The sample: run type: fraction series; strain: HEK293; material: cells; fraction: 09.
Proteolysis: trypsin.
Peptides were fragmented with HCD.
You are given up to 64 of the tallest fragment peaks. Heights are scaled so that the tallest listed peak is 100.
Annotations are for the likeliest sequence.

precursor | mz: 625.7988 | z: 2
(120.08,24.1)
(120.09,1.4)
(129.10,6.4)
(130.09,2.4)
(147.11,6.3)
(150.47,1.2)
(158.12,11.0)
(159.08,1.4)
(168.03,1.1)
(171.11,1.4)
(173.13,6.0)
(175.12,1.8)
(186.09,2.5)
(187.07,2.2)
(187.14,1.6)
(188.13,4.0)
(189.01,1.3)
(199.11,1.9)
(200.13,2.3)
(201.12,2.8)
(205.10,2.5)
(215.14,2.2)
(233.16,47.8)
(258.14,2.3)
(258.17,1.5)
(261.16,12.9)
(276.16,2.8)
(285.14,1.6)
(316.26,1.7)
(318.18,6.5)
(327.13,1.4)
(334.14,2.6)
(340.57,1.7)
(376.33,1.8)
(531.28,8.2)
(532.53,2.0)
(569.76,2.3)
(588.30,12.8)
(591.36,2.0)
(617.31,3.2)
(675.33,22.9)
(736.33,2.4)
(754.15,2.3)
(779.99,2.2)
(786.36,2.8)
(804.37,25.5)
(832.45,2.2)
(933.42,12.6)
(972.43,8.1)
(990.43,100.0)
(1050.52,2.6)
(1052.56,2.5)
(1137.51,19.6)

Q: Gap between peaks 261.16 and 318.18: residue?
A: Subtraction gives 57.02, which matches the residue mass of glycine (G) (57.02).

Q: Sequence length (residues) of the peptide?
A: Peptide length = 12 residues.

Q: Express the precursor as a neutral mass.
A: 1249.583 Da. Working: subtract the proton mass 1.00728 from the m/z, then multiply by 2.

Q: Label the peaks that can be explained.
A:
  147.11 y1 +K
  276.16 y2 +E
  531.28 y5 +PSA
  588.30 y6 +G
  675.33 y7 +S
  804.37 y8 +E
  933.42 y9 +Q[Deamidated]
  990.43 y10 +G
  1137.51 y11 +F
  261.16 b2 +LF
  318.18 b3 +G
  129.10 y1-H2O
  130.09 y1-NH3
  258.14 y2-H2O
  786.36 y8-H2O
  972.43 y10-H2O
  233.16 a2
  159.08 internal-SA
  187.07 internal-GQ[Deamidated]
  205.10 internal-FG
  334.14 internal-FGQ[Deamidated]
  120.08 immonium F

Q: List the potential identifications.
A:
1. LFGQ[Deamidated]ESGPSAEK (0.99)

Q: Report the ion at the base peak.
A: Peak m/z 990.43 -> y10: the last 10 residues (GQESGPSAEK), charge 1+.

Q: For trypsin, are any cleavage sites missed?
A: No, none.